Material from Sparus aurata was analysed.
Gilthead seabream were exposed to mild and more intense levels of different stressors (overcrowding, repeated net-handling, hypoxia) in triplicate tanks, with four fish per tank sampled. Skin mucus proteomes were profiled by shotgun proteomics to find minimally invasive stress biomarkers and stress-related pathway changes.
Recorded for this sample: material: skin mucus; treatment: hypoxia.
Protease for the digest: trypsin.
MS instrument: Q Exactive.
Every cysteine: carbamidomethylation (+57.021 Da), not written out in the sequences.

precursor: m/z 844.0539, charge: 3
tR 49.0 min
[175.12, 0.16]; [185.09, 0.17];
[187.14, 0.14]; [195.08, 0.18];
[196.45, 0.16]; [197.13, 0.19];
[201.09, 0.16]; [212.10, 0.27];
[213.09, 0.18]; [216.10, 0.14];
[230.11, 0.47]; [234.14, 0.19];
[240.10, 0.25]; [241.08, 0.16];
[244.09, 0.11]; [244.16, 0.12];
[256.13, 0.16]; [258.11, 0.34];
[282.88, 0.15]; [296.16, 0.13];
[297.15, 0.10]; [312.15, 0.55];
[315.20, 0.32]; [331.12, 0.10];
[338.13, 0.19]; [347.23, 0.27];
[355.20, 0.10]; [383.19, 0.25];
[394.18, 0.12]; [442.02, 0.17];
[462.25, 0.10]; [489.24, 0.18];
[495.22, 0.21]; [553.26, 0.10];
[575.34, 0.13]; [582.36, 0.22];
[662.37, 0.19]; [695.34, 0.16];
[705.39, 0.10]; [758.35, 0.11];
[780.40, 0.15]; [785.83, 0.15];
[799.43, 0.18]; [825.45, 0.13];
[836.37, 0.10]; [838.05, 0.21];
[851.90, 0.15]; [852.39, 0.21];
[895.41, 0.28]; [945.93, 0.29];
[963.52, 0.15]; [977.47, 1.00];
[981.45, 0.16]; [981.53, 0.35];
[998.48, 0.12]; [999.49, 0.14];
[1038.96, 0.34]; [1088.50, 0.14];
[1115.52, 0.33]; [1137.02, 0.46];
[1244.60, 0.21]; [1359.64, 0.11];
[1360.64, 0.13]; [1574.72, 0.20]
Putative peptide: QEPVDATSGASQDSTQEHSLDLSK
Assignment confidence: 99%
Molecular formula: C102H164N30O45; Calculated mass: 2529.1467 Da; Mass error: -2.7 ppm; Bonds covered: 16 of 23; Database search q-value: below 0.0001; Protein's organism: Sparus aurata; Neutral mass: 2529.140 Da; Order not shown by the fragments: Q1-E2, G9-A10, S11-Q12, S14-E17, S23-K24
Annotated peaks:
[175.12, 0.16] none; [185.09, 0.17] none;
[187.14, 0.14] none; [195.08, 0.18] none;
[196.45, 0.16] none; [197.13, 0.19] none;
[201.09, 0.16] none; [212.10, 0.27] none;
[213.09, 0.18] none; [216.10, 0.14] internal SGA;
[230.11, 0.47] a2; [234.14, 0.19] y2;
[240.10, 0.25] b2-H2O; [241.08, 0.16] b2-NH3;
[244.09, 0.11] none; [244.16, 0.12] none;
[256.13, 0.16] none; [258.11, 0.34] b2;
[282.88, 0.15] none; [296.16, 0.13] none;
[297.15, 0.10] none; [312.15, 0.55] internal PVD;
[315.20, 0.32] none; [331.12, 0.10] internal SQD;
[338.13, 0.19] b3-NH3; [347.23, 0.27] y3;
[355.20, 0.10] none; [383.19, 0.25] internal PVDA;
[394.18, 0.12] none; [442.02, 0.17] none;
[462.25, 0.10] y4; [489.24, 0.18] none;
[495.22, 0.21] none; [553.26, 0.10] none;
[575.34, 0.13] y5; [582.36, 0.22] none;
[662.37, 0.19] y6; [695.34, 0.16] none;
[705.39, 0.10] none; [758.35, 0.11] y22³⁺;
[780.40, 0.15] none; [785.83, 0.15] none;
[799.43, 0.18] y7; [825.45, 0.13] none;
[836.37, 0.10] none; [838.05, 0.21] precursor-H2O³⁺;
[851.90, 0.15] y16²⁺; [852.39, 0.21] y16²⁺ isotope;
[895.41, 0.28] y17²⁺; [945.93, 0.29] y18²⁺;
[963.52, 0.15] none; [977.47, 1.00] none;
[981.45, 0.16] y19²⁺; [981.53, 0.35] none;
[998.48, 0.12] none; [999.49, 0.14] none;
[1038.96, 0.34] y20²⁺; [1088.50, 0.14] y21²⁺;
[1115.52, 0.33] none; [1137.02, 0.46] y22²⁺;
[1244.60, 0.21] y11; [1359.64, 0.11] y12;
[1360.64, 0.13] y12 isotope; [1574.72, 0.20] y14